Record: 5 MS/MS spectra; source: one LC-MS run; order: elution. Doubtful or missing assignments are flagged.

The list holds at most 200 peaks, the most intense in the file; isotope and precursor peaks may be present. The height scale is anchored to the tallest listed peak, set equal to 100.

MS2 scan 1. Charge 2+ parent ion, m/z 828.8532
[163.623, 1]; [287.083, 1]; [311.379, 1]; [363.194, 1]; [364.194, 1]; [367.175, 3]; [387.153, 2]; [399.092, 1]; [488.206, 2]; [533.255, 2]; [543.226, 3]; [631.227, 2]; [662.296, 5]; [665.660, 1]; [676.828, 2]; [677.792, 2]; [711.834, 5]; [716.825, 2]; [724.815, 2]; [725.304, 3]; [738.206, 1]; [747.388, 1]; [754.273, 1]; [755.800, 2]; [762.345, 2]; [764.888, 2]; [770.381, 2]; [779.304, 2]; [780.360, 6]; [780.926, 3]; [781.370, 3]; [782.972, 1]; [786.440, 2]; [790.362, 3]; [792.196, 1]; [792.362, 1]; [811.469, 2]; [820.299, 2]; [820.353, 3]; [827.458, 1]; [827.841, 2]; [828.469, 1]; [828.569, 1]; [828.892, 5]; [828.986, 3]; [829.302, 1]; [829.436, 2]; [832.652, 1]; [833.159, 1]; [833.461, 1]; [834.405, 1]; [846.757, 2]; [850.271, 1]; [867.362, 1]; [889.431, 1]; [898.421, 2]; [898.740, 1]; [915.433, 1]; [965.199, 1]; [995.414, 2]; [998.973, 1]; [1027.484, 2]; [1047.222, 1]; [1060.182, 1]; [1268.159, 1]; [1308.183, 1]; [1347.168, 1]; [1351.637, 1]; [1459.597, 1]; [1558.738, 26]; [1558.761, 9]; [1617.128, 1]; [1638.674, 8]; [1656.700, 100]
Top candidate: HASAPS[Phospho]HVQPSDSEK (high)
Calculated mass: 1655.6941 Da; Cleavages seen: 8 of 14; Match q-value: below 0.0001
Fragment matches: y3 at 363.194, b4 at 367.175, b6-H3PO4 at 533.255, b6 at 631.227, y6 at 662.296, y13++ at 724.815, b14++ at 755.800, y7 at 790.362, p-NH3++ at 820.353, b8 at 867.362, y8 at 889.431, b9 at 995.414

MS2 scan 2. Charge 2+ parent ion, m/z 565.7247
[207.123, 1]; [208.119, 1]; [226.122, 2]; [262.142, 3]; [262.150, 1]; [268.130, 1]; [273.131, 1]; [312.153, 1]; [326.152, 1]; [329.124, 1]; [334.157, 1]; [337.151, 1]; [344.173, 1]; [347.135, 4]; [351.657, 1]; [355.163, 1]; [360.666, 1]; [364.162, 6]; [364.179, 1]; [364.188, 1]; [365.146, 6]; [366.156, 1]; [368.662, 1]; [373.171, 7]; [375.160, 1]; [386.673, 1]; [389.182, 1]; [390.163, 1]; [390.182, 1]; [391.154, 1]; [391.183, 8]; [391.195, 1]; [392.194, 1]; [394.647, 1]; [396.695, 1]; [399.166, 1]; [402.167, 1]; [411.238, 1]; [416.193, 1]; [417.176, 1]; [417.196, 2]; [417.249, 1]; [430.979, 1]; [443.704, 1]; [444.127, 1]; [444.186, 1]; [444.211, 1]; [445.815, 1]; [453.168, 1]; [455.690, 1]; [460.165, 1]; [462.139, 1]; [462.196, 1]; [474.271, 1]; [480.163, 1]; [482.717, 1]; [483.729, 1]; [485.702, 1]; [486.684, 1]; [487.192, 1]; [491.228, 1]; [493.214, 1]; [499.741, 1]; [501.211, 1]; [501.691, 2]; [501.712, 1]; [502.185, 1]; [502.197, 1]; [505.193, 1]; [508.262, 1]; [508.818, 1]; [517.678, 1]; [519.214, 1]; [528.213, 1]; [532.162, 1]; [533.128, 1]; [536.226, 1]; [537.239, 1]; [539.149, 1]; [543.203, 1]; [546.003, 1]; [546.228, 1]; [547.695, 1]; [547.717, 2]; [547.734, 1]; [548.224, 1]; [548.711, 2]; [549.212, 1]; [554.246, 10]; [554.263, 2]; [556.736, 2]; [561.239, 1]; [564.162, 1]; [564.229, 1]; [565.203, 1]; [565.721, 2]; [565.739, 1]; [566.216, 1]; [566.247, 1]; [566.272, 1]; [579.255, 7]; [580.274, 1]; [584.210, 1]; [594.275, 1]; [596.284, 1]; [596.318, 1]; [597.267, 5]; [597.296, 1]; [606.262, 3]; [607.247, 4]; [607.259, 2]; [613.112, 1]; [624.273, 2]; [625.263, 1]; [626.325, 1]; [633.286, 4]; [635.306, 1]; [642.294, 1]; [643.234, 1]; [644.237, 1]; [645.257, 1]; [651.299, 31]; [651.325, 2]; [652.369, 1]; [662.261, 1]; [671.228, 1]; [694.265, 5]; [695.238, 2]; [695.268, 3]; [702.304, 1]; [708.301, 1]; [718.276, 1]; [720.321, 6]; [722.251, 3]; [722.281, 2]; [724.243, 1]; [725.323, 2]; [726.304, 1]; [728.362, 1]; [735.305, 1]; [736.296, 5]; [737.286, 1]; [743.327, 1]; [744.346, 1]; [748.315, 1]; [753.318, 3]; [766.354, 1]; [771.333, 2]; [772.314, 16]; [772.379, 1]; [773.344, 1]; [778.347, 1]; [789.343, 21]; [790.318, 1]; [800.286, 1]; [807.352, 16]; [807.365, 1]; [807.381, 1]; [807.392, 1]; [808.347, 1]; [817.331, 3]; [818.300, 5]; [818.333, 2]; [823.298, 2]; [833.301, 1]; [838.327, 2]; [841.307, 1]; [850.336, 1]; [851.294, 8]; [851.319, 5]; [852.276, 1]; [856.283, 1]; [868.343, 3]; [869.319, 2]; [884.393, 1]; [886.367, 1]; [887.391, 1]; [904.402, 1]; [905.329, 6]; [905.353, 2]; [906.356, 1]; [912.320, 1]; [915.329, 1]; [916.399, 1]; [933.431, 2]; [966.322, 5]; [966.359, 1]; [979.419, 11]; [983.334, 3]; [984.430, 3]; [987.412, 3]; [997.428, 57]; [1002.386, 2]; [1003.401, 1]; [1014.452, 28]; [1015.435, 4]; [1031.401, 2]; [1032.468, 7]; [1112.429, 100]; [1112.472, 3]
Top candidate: QPSS[Phospho]PYEDK (very high)
Calculated mass: 1129.4329 Da; Cleavages seen: 7 of 8; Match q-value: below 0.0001
Fragment matches: b2 at 226.122, y2 at 262.142, y5++ at 326.152, y6-H3PO4++ at 360.666, y3-H2O at 373.171, int(PYE) at 390.163, y3 at 391.183, y7++ at 453.168, b4-H2O at 462.139, y8++ at 501.691, y8++ 13C at 502.197, int(PYED) at 505.193, y4-H2O at 536.226, y4 at 554.246, p++ at 565.721, y5-H2O at 633.286, b6-H3PO4 at 642.294, y5 at 651.299, y6-H3PO4 at 720.321, b6-H2O at 722.251, b7-H3PO4 at 771.333, y6-H2O at 800.286, y7-H3PO4 at 807.352, y6 at 818.300, b7-H2O at 851.294, b7-NH3 at 852.276, b7 at 869.319, b8-H3PO4 at 886.367, y8-H3PO4 at 904.402, y7 at 905.329, b8-H2O at 966.322, y8 at 1002.386

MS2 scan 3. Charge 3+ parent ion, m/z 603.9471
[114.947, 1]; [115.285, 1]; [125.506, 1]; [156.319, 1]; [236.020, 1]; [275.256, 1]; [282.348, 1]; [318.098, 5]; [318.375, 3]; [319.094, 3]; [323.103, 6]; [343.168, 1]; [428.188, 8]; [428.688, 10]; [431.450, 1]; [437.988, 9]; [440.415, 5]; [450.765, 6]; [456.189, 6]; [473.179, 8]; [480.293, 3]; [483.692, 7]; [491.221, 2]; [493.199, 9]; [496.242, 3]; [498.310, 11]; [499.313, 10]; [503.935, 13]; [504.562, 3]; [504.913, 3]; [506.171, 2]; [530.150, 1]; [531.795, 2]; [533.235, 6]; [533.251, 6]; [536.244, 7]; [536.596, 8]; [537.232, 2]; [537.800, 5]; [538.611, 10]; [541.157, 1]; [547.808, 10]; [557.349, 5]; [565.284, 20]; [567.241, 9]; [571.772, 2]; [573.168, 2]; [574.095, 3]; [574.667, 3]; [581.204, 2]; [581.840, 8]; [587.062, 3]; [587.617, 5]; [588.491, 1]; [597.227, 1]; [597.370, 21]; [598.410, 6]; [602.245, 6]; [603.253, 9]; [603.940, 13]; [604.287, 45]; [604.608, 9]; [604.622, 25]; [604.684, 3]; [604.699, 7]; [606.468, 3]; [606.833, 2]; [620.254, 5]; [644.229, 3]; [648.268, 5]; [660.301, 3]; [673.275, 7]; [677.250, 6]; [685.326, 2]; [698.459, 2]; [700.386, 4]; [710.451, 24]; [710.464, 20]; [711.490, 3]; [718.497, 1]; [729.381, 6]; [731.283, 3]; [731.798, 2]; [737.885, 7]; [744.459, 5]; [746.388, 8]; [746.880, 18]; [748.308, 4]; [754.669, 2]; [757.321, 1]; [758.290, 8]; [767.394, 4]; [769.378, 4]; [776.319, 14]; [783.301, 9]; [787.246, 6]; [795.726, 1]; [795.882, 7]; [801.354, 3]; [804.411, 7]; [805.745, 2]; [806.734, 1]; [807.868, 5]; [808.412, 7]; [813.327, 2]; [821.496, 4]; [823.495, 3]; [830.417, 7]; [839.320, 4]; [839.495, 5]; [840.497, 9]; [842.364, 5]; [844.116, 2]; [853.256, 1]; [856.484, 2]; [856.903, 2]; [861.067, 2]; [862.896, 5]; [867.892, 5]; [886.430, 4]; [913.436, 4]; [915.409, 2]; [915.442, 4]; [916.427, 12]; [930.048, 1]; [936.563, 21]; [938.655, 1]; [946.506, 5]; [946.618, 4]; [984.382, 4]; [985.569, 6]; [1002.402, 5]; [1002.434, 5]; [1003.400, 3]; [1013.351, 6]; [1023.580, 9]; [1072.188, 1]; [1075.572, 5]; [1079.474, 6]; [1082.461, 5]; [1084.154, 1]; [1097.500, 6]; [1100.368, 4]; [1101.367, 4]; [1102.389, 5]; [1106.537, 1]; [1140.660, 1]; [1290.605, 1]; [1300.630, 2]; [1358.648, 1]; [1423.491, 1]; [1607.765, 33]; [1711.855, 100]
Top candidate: SDDSKSS[Phospho]SPELVTHLK (low); SDDSKS[Phospho]SSPELVTHLK (very low); SDDS[Phospho]KSSSPELVTHLK (very low); SDDSKSSS[Phospho]PELVTHLK (very low)
Too few site-determining ions to place the modification firmly.
Fragment matches, taking the likeliest candidate: b3 at 318.098, y4-H2O at 480.293, y4 at 498.310, y14+++ at 536.596, y5 at 597.370, b6-H2O at 602.245, b6 at 620.254, b12-NH3++ at 648.268, y6 at 710.451, y13++ at 746.880, b8-H3PO4 at 776.319, b7 at 787.246, y14-NH3++ at 795.882, y7-H2O at 821.496, y7 at 839.495, y8 at 936.563, b10-H3PO4 at 1002.402, b10-H3PO4 13C at 1003.400, y9 at 1023.580, b10 at 1100.368, b10 13C at 1101.367, y14 at 1607.765

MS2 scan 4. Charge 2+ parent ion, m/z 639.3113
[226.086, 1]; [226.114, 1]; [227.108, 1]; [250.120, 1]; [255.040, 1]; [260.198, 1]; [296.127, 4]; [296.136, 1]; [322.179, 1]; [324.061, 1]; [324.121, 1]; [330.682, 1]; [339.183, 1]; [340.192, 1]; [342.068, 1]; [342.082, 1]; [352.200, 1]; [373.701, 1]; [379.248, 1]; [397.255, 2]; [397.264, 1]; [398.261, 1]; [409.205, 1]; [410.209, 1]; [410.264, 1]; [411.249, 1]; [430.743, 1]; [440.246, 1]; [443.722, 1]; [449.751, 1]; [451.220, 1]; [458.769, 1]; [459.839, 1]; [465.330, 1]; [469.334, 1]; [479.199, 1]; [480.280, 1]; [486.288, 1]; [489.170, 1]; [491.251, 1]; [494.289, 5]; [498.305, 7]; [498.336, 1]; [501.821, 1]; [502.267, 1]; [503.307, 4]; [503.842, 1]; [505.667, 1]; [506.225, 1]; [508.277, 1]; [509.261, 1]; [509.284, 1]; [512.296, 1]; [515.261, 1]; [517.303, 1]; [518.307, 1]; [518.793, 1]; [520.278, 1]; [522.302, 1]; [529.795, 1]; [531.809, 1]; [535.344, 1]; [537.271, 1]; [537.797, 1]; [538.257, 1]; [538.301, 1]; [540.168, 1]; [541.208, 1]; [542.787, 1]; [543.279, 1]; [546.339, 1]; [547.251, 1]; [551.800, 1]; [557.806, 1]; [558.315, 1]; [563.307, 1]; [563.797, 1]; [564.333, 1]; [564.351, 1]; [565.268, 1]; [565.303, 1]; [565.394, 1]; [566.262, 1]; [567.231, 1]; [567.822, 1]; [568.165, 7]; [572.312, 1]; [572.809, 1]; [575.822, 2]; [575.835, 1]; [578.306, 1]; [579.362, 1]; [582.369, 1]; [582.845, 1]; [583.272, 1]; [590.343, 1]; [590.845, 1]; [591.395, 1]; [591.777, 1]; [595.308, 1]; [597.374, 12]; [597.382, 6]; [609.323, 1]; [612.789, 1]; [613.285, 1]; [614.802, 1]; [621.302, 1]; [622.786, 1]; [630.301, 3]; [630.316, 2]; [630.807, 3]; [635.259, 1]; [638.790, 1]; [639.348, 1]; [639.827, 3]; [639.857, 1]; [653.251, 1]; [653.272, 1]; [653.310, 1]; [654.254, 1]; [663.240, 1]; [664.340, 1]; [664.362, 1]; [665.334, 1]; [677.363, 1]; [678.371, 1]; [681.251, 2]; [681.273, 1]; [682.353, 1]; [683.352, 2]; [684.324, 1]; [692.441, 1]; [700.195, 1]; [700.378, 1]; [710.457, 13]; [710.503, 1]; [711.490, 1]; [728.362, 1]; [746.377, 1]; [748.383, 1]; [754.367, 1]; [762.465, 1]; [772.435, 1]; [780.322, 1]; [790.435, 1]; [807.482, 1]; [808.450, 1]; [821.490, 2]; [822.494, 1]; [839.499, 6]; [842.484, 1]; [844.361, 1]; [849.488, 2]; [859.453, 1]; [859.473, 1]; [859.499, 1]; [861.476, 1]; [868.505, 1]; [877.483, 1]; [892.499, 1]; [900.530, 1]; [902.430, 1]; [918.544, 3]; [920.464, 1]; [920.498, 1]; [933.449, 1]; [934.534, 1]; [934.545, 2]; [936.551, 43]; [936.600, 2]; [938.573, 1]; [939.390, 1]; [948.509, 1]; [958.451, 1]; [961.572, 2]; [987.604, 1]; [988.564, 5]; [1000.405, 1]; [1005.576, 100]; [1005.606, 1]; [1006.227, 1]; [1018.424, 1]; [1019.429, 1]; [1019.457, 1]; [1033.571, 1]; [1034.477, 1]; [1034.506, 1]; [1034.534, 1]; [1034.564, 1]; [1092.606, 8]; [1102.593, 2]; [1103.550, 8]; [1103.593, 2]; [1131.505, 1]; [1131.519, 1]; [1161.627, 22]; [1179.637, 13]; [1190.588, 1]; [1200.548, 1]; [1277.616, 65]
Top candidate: SSS[Phospho]PELVTHLK (high)
Calculated mass: 1276.6064 Da; Cleavages seen: 10 of 10; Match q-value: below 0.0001
Fragment matches: y2 at 260.198, b3-H2O at 324.061, b3 at 342.068, int(THL) at 352.200, y3-H2O at 379.248, y3 at 397.255, y3 13C at 398.261, y7-H2O++ at 411.249, y4 at 498.305, a5 at 540.168, y9-H2O++ at 543.279, b10++ at 566.262, b5 at 568.165, y5-H2O at 579.362, b6-H3PO4 at 583.272, y5 at 597.374, p-H2O++ at 630.301, p-H2O++ 13C at 630.807, a6 at 653.251, b6-H2O at 663.240, int(PELVTH) at 677.363, b6 at 681.251, b7-H3PO4 at 682.353, y6-H2O at 692.441, y6 at 710.457, b7 at 780.322, y7-H2O at 821.490, y7-H2O 13C at 822.494, y7 at 839.499, y8-H2O at 918.544, b9-H3PO4 at 920.464, y8 at 936.551, b9-H2O at 1000.405, y9-H3PO4 at 1005.576, b9 at 1018.424, b9 13C at 1019.429, y10-H3PO4 at 1092.606, y9 at 1103.550, b10 at 1131.505, y10 at 1190.588, p at 1277.616

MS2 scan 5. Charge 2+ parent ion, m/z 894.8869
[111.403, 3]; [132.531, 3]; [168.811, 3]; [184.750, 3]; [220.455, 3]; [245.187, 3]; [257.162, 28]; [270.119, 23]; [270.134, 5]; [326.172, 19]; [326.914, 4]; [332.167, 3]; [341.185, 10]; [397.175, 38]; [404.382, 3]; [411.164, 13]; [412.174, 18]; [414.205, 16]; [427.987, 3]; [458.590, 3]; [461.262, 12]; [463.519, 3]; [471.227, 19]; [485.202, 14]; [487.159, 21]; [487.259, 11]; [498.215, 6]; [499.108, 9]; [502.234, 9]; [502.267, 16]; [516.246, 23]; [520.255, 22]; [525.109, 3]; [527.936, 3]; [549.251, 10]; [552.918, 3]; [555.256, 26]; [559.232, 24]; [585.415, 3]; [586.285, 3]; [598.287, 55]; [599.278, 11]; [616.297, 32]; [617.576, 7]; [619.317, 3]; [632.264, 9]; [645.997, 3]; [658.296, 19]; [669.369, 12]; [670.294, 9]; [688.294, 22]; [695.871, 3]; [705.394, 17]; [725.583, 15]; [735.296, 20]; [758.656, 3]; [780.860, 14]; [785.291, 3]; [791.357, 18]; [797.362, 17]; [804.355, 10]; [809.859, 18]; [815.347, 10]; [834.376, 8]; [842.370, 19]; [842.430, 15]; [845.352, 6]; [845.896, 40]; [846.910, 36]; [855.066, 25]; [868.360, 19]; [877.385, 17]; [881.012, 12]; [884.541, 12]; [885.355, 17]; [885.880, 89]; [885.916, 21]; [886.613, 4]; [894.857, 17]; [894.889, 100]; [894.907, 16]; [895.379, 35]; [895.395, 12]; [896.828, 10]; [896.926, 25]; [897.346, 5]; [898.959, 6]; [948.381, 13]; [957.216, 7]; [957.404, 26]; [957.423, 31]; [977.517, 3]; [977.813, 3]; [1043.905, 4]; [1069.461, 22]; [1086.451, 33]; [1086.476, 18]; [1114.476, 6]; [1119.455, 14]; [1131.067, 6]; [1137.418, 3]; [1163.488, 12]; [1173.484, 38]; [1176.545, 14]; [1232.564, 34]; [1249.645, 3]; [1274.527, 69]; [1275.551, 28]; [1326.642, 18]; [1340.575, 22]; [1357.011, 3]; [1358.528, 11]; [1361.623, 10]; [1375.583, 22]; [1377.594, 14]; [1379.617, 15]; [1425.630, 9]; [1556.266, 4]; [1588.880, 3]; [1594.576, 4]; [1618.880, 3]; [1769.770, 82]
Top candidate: GNIETTSEDGQVFS[Phospho]PK (high)
Calculated mass: 1787.7615 Da; Cleavages seen: 7 of 15; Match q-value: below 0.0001
Fragment matches: a3 at 257.162, b4-NH3 at 397.175, y3 at 411.164, b4 at 414.205, b5-NH3 at 498.215, b6-H2O at 598.287, b6-NH3 at 599.278, b6 at 616.297, y12++ at 688.294, b8-NH3 at 815.347, y7 at 842.370, p-H3PO4++ at 845.896, p-H2O++ at 885.880, p++ at 894.889, p++ 13C at 895.395, y8 at 957.404, y9 at 1086.451, b11-H2O at 1114.476, y10 at 1173.484, y11-H3PO4 at 1176.545, y11 at 1274.527, y12-NH3 at 1358.528, y12 at 1375.583

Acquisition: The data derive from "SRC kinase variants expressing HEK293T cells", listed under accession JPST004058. Biological source: Homo sapiens. The sample: strain: HEK293T; material: cell lysate; extract: TiO2 phosphopeptide enrichment. Proteins were proteolysed with trypsin.